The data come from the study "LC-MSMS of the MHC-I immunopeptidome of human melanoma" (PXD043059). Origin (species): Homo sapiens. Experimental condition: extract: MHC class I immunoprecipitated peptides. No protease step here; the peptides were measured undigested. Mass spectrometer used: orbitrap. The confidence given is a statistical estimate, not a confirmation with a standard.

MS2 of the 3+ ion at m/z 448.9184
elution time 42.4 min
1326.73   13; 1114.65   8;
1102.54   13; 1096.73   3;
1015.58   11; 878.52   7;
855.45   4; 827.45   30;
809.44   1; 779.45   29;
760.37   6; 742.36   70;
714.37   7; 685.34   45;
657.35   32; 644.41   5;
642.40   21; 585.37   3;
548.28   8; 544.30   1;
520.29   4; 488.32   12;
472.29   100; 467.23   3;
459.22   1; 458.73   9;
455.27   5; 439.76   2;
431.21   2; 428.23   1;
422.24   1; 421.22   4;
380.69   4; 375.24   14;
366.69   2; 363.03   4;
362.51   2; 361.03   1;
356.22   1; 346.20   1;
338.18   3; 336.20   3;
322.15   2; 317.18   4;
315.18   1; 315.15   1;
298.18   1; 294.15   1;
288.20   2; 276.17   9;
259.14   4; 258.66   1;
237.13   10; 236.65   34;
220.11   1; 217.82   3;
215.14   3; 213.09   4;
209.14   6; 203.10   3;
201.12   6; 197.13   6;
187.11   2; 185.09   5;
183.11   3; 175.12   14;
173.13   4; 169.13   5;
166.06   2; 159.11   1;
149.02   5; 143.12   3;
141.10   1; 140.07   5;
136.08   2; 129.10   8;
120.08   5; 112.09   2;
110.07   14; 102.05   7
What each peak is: 175.12 y1+ +R; 276.17 y2+ +T; 375.24 y3+ +V; 472.29 y4+ +P; 236.65 y4++; 585.37 y5+ +L; 642.40 y6+ +G; 779.45 y7+ +H; 878.52 y8+ +V; 439.76 y8++; 1015.58 y9+ +H; 1114.65 y10+ +V; 467.23 b4+; 760.37 b7+ +VHG; 380.69 b7++; 259.14 y2-NH3+; 455.27 y4-NH3+; 213.09 b2-H2O+; 548.28 b5-H2O+; 685.34 b6-H2O+; 742.36 b7-H2O+; 855.45 b8-H2O+; 428.23 b8-H2O++; 102.05 a1+; 203.10 a2+; 169.13 int. PV-CO; 173.13 int. TV-CO; 183.11 int. TV-H2O; 197.13 int. PV; 201.12 int. TV; 298.18 int. PVT; 336.20 int. VHV; 338.18 int. TVH; 110.07 immonium H; 112.09 immonium R-NH3
Leading candidate: ETVHVHGLPVTR (99%)
Elemental formula: C59H97N19O17; Theoretical neutral mass: 1343.7310 Da; Explained intensity: 67%; Cleavages seen: 10 of 11; Protein match: Paired amphipathic helix protein Sin3b (SIN3B, O75182); Protein positions: 1139-1150; Species: Homo sapiens; Measured neutral mass: 1343.733 Da; Stretches of unproven order: E1-T2